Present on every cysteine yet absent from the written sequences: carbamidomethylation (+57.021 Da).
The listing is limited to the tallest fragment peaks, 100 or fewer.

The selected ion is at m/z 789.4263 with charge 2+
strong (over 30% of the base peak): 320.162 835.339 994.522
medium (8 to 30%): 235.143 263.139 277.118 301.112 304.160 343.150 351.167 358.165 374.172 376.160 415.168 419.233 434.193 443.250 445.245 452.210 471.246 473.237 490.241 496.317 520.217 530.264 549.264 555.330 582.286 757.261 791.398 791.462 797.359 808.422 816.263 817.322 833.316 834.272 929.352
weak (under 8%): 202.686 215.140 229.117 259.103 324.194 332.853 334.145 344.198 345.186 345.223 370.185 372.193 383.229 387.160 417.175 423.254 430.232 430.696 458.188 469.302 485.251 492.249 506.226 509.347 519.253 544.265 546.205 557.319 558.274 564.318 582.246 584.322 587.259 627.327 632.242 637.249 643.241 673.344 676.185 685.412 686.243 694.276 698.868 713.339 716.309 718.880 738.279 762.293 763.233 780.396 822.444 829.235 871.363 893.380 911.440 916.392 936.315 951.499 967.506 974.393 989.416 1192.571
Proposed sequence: LDLELPALLYMMR
P(correct): 90%
Other contenders: n/a
Elemental formula: C72H120N16O19S2
Theoretical neutral mass: 1576.8357 Da
Precursor mass error: +1.5 ppm
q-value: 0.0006
Taxon: Arabidopsis thaliana
Annotation: 229.117 [b2], 324.194 [b3-H2O], 443.250 [a4], 471.246 [b4], 582.246 [y4-H2O], 584.322 [b5], 713.339 [y5], 994.522 [y8]

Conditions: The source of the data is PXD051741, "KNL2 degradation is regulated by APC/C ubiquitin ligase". Source species: Arabidopsis thaliana. Conditions of this sample: extract: IgG bead affinity purification, in-gel tryptic digest. For digestion, trypsin was used. The instrument used was maXis.